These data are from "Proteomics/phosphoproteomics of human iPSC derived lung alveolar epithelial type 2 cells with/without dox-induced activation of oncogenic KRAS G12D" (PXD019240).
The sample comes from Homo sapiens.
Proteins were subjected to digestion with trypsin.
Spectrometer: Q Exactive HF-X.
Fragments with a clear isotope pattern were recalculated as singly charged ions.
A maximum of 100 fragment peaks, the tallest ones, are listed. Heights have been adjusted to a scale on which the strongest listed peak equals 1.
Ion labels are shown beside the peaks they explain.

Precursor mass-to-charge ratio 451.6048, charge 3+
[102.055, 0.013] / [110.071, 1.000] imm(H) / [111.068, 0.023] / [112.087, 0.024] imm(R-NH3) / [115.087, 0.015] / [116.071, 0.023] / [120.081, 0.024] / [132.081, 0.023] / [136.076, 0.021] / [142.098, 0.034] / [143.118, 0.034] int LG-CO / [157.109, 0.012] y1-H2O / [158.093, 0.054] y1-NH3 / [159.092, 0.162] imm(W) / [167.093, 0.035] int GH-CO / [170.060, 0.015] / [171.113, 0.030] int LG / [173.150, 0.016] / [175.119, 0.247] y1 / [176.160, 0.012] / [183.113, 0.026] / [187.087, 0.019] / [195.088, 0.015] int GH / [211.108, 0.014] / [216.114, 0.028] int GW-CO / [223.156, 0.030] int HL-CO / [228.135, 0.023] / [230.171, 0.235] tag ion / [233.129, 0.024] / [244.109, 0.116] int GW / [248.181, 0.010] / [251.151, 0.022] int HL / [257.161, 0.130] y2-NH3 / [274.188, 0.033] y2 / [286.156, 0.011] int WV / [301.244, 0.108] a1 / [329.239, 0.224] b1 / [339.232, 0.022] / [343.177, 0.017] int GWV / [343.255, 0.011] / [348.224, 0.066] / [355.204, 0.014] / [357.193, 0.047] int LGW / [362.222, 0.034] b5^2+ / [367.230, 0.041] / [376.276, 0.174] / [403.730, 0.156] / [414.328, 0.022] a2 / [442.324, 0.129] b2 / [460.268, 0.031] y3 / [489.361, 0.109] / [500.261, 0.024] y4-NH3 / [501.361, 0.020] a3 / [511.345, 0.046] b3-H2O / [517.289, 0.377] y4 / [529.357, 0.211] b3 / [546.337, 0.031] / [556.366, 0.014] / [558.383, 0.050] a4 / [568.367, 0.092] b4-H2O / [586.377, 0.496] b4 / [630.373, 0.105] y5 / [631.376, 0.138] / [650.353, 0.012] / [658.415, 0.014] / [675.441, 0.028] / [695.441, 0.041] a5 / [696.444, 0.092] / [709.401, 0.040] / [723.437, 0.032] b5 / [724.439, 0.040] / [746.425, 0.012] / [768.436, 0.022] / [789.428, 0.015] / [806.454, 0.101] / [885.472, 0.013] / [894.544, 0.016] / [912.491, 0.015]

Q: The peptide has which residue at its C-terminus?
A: Arginine, R.

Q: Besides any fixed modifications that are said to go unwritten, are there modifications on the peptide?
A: Yes. To be listed: a TMT 6/10/11-plex tag on the N-terminus.

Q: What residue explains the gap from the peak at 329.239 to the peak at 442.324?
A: Between the peaks lies a gap of 113.085, matching leucine or isoleucine (L/I), for which the residue mass is 113.084.

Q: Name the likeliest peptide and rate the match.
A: (+229.16)-VISGHLGWVR
Estimated probability: 99%

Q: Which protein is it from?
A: Pleiotropic regulator 1 (PLRG1, O43660), residues 199 to 208.

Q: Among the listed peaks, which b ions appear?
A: b1, b2, b3, b4 and b5.

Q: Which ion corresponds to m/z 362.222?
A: Peak at m/z 362.222, assigned b5^2+: the first 5 residues (VISGH), charge 2+.